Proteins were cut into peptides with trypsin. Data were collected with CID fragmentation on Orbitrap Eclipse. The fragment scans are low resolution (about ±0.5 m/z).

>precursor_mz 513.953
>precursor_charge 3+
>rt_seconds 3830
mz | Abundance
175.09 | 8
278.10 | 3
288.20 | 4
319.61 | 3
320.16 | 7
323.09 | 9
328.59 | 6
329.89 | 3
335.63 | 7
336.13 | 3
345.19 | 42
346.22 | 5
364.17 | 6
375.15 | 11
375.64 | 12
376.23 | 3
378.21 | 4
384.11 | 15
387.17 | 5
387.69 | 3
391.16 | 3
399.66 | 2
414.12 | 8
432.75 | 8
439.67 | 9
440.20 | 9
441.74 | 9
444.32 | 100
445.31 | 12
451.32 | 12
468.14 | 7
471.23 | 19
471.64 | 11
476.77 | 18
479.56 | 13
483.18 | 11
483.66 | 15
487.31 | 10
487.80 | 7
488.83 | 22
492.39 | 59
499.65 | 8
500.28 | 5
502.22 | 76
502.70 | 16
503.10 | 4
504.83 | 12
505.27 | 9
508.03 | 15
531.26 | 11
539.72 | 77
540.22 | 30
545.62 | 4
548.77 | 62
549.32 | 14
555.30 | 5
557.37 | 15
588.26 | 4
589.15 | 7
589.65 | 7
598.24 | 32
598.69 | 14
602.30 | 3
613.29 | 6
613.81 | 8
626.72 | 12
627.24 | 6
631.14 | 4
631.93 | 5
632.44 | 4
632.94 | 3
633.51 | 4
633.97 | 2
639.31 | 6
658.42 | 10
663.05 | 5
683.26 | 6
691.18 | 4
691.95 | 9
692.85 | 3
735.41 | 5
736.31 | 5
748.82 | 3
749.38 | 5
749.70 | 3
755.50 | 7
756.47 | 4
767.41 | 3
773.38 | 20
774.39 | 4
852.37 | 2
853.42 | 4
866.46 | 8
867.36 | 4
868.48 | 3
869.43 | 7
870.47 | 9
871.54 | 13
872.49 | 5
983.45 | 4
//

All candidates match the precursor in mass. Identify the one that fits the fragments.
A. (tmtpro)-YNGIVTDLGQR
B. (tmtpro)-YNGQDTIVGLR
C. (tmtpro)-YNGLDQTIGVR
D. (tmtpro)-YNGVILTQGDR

B; (tmtpro)-YNGQDTIVGLR.

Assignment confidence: secure
Peak annotations: 175.09 is y1, 288.20 is y2, 345.19 is y3, 440.20 is a1, 441.74 is b5++, 444.32 is y4, 445.31 is y4 iso1, 451.32 is y8++, 468.14 is b1, 479.56 is y9++, 483.18 is b6-H2O++, 492.39 is b6++, 508.03 is precursor-H2O+++, 539.72 is b7-H2O++, 548.77 is b7++, 557.37 is y5, 598.24 is b8++, 626.72 is b9++, 639.31 is b3, 658.42 is y6, 749.38 is b4-H2O, 767.41 is b4, 773.38 is y7, 774.39 is y7 iso1, 983.45 is b6